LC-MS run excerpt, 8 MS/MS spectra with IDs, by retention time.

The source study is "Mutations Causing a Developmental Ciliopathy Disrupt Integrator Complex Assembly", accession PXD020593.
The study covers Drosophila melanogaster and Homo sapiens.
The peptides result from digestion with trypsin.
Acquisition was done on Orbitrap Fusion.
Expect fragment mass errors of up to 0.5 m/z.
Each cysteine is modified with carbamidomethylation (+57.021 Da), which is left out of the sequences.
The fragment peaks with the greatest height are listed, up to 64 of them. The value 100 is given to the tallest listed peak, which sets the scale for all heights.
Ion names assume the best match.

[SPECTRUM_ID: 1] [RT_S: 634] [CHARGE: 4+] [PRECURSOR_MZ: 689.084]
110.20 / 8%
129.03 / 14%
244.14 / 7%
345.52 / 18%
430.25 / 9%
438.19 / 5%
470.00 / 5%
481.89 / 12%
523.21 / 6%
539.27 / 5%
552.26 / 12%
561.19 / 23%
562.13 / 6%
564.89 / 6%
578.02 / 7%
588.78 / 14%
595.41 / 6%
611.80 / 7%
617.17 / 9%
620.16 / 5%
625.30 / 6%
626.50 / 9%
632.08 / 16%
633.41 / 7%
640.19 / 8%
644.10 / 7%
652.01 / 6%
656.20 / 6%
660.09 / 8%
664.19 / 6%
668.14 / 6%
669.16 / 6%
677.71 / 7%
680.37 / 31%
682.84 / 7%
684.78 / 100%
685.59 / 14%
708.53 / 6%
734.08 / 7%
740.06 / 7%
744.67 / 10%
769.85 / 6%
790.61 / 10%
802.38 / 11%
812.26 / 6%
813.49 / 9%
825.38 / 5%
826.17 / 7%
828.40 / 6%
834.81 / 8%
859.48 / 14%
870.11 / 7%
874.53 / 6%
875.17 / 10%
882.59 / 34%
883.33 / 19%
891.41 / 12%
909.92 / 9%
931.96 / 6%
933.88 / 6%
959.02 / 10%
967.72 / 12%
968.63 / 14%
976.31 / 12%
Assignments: 561.19 [y(5)]; 802.38 [y(8)]; 859.48 [y(9)]; 430.25 [y(9)++]; 744.67 [y(22)+++]; 891.41 [b(16)++]; 976.31 [b(18)++]; 668.14 [b(5)-NH3]; 883.33 [b(8)-NH3]; 882.59 [b(16)-H2O++]; 129.03 [y(1)-H2O or b(2)++]; 790.61 [y(23)+++ or b(14)-NH3++]; 967.72 [b(18)-H2O++ or b(18)-NH3++]; 684.78 [parent-H2O++++]; 110.20 [imm(H)]; 562.13 [y(5) 13C]
Possible sequences:
1. QQQHYGSATEHNTNANIGLGASGNRK (prob. 90%)

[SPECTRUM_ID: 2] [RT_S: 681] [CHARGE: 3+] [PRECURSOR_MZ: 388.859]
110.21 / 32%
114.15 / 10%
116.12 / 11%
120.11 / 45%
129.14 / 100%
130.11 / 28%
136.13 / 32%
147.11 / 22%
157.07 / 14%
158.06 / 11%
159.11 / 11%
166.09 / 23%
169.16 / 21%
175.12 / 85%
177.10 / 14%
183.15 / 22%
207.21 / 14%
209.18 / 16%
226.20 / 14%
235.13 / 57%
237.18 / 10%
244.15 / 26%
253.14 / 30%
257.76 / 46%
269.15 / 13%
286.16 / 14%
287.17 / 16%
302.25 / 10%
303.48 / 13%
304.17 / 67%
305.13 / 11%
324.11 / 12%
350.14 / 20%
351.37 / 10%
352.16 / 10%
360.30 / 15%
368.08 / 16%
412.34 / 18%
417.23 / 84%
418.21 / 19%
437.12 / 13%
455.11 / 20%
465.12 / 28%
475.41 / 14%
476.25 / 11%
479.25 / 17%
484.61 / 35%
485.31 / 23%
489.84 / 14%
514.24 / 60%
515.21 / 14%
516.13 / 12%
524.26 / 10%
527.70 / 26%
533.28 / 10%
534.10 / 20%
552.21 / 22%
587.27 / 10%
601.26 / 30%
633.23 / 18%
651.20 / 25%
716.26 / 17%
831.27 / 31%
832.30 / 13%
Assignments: 175.12 [y(1)]; 304.17 [y(2)]; 417.23 [y(3)]; 209.18 [y(3)++]; 514.24 [y(4)]; 257.76 [y(4)++]; 601.26 [y(5)]; 716.26 [y(6)]; 831.27 [y(7)]; 484.61 [y(8)++]; 533.28 [y(9)++]; 651.20 [b(6)]; 157.07 [y(1)-H2O]; 633.23 [b(6)-H2O]; 110.21 [imm(H)]; 418.21 [y(3) 13C]; 515.21 [y(4) 13C]; 832.30 [y(7) 13C]
Possible sequences:
1. VPHDDSPIER (prob. 99%)

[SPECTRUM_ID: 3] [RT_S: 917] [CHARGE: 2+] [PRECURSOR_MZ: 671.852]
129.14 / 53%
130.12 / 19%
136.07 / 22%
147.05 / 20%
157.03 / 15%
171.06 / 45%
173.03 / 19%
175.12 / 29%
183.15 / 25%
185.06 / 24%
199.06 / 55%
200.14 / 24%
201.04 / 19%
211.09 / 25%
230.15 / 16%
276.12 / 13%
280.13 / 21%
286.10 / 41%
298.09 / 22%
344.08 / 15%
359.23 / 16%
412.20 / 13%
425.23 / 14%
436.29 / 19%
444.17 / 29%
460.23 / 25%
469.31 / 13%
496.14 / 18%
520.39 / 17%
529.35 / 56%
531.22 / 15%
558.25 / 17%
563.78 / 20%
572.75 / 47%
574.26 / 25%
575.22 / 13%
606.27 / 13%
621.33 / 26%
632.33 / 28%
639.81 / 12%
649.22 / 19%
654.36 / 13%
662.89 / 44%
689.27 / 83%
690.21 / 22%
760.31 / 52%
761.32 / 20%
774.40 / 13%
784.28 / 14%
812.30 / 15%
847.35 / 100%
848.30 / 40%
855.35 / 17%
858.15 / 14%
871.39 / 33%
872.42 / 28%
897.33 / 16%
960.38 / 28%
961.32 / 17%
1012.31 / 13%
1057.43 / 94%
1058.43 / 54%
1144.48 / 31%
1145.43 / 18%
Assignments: 175.12 [y(1)]; 276.12 [y(2)]; 444.17 [y(4)]; 531.22 [y(5)]; 632.33 [y(6)]; 689.27 [y(7)]; 760.31 [y(8)]; 847.35 [y(9)]; 960.38 [y(10)]; 1057.43 [y(11)]; 529.35 [y(11)++]; 1144.48 [y(12)]; 572.75 [y(12)++]; 621.33 [y(13)++]; 199.06 [b(2)]; 286.10 [b(3)]; 496.14 [b(5)]; 654.36 [b(7)]; 812.30 [b(9)]; 157.03 [y(1)-H2O]; 171.06 [a(2)]; 662.89 [parent-H2O++]; 690.21 [y(7) 13C]; 761.32 [y(8) 13C]; 848.30 [y(9) 13C]; 961.32 [y(10) 13C]; 1058.43 [y(11) 13C]; 1145.43 [y(12) 13C]
Possible sequences:
1. TPSPLSAGTSPATR (prob. 99%)

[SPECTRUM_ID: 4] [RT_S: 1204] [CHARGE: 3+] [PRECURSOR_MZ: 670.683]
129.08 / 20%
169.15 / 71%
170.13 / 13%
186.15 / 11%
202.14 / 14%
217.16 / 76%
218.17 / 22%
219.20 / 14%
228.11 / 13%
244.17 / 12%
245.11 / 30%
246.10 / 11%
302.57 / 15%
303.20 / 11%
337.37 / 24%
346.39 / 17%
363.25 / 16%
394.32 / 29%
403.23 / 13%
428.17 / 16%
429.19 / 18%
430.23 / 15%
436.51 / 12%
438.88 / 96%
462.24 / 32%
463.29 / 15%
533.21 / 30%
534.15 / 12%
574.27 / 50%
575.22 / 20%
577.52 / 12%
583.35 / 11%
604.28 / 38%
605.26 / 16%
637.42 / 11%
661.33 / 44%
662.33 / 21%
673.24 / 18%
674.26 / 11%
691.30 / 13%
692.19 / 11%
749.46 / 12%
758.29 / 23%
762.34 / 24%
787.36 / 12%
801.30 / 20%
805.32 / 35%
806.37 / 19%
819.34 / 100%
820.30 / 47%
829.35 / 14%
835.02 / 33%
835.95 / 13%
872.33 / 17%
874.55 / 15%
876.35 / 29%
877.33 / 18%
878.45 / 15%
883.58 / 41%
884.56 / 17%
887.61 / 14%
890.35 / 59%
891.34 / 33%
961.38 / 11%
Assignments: 574.27 [y(6)]; 661.33 [y(7)]; 762.34 [y(8)]; 819.34 [y(9)]; 890.35 [y(10)]; 961.38 [y(11)]; 835.02 [y(19)++]; 883.58 [y(20)++]; 245.11 [b(2)]; 129.08 [y(1)-H2O]; 758.29 [b(17)-H2O++]; 217.16 [a(2)]; 575.22 [y(6) 13C]; 662.33 [y(7) 13C]; 820.30 [y(9) 13C]; 891.34 [y(10) 13C]
Possible sequences:
1. LMPPPAVAASNAAGTSPTASAK (prob. 90%)

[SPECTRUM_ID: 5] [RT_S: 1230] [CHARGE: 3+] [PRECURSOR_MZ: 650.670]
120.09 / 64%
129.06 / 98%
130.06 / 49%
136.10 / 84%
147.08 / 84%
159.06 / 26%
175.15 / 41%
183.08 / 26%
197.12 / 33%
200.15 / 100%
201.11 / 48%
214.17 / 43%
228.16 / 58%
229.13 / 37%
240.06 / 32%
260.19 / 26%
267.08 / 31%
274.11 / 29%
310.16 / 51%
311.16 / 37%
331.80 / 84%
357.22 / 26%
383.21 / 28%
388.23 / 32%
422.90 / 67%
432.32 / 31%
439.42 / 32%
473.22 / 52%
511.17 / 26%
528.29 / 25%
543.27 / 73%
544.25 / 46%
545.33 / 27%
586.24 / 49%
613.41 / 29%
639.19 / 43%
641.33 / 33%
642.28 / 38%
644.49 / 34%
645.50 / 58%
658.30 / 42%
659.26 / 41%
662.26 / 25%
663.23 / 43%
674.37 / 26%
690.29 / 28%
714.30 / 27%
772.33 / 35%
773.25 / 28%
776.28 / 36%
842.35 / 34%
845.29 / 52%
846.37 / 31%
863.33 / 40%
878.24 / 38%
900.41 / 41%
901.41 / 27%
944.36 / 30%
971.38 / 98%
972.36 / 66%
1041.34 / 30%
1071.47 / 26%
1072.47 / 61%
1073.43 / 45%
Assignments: 147.08 [y(1)]; 310.16 [y(2)]; 473.22 [y(3)]; 586.24 [y(4)]; 714.30 [y(5)]; 842.35 [y(6)]; 971.38 [y(7)]; 129.06 [y(1)-H2O]; 662.26 [b(6)-H2O]; 214.17 [a(2)]; 136.10 [imm(Y)]; 972.36 [y(7) 13C]
Possible sequences:
1. QLATHELSVEQQLYYK (prob. 85%)

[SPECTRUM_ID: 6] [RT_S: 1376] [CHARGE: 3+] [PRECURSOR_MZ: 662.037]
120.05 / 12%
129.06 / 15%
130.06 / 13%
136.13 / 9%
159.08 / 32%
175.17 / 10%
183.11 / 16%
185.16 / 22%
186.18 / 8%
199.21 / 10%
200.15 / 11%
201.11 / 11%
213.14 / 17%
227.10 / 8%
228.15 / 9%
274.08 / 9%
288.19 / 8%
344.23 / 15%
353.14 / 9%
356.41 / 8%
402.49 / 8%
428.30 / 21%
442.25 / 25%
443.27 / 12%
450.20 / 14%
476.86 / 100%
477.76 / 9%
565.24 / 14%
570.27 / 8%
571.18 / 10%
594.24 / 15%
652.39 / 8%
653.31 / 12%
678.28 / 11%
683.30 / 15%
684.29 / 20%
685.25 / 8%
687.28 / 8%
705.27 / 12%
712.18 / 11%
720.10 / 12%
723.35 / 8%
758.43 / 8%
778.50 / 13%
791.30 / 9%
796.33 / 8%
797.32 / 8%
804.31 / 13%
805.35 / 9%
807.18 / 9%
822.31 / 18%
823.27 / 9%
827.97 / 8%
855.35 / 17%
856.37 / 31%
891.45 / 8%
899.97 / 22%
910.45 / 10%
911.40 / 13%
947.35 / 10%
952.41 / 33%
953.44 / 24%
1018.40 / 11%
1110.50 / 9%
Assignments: 175.17 [y(1)]; 758.43 [y(7)]; 855.35 [y(8)]; 428.30 [y(8)++]; 952.41 [y(9)]; 476.86 [y(9)++]; 450.20 [b(4)]; 723.35 [b(7)]; 822.31 [b(8)]; 565.24 [b(11)++]; 653.31 [y(6)-H2O]; 804.31 [b(8)-H2O or b(16)-H2O++]; 823.27 [b(8) 13C]; 953.44 [y(9) 13C]
Possible sequences:
1. HAQLATTVPIPPSLAQSPR (prob. 90%)

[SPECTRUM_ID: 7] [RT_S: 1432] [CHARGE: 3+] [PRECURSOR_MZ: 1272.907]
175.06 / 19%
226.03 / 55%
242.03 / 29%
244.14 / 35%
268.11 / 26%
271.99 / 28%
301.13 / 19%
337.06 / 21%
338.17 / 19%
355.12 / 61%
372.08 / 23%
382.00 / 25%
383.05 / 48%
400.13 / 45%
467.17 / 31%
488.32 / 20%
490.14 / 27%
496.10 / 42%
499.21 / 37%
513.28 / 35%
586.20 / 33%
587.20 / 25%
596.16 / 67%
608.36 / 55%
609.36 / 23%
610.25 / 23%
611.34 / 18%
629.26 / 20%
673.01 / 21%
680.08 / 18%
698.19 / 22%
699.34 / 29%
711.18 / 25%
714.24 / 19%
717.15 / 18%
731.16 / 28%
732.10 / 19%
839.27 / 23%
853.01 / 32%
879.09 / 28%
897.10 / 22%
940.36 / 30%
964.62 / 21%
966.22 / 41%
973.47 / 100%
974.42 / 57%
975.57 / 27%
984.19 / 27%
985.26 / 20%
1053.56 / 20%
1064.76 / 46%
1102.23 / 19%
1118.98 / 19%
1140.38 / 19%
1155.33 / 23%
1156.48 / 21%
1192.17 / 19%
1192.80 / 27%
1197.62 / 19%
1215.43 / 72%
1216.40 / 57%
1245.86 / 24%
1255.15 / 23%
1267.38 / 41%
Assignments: 244.14 [y(2)]; 499.21 [y(5)]; 586.20 [y(6)]; 974.42 [y(9)]; 1215.43 [y(12)]; 608.36 [y(12)++]; 853.01 [y(16)++]; 973.47 [y(19)++]; 226.03 [y(2)-H2O]; 1197.62 [y(12)-H2O]; 975.57 [y(9) 13C]; 1216.40 [y(12) 13C]
Possible sequences:
1. YSPTSPTYSPPSPSYDGSPGSPQYTPGSPQYSPASPK (prob. 90%)

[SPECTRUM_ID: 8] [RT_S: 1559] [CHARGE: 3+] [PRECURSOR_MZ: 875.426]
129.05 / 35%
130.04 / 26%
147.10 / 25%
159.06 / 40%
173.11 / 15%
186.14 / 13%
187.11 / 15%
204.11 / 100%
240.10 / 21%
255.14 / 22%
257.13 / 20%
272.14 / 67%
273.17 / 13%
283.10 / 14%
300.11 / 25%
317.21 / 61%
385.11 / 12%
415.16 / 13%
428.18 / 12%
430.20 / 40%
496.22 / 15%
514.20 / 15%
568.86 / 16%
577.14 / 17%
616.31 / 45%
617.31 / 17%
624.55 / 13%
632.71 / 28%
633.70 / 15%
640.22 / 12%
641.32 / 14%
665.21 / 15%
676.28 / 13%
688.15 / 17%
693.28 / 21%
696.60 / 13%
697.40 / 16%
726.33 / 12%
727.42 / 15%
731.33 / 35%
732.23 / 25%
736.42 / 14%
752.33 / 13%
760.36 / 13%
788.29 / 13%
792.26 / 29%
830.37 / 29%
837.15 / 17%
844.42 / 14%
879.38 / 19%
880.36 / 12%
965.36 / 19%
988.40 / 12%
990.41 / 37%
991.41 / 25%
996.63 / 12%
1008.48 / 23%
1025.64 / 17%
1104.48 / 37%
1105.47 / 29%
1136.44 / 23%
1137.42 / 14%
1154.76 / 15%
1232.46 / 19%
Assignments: 147.10 [y(1)]; 204.11 [y(2)]; 317.21 [y(3)]; 430.20 [y(4)]; 616.31 [y(5)]; 731.33 [y(6)]; 830.37 [y(7)]; 990.41 [y(8)]; 1104.48 [y(9)]; 1232.46 [y(10)]; 300.11 [b(2)]; 428.18 [b(3)]; 693.28 [b(5)]; 792.26 [b(6)]; 879.38 [b(7)]; 1008.48 [b(8)]; 1136.44 [b(9)]; 568.86 [b(9)++]; 632.71 [b(10)++]; 129.05 [y(1)-H2O]; 676.28 [b(5)-NH3]; 272.14 [a(2)]; 159.06 [imm(W)]; 617.31 [y(5) 13C]; 880.36 [b(7) 13C]; 1105.47 [y(9) 13C]; 1137.42 [b(9) 13C]
Possible sequences:
1. WLQQHVSEQQQQNCVDWLLGK (prob. 99%)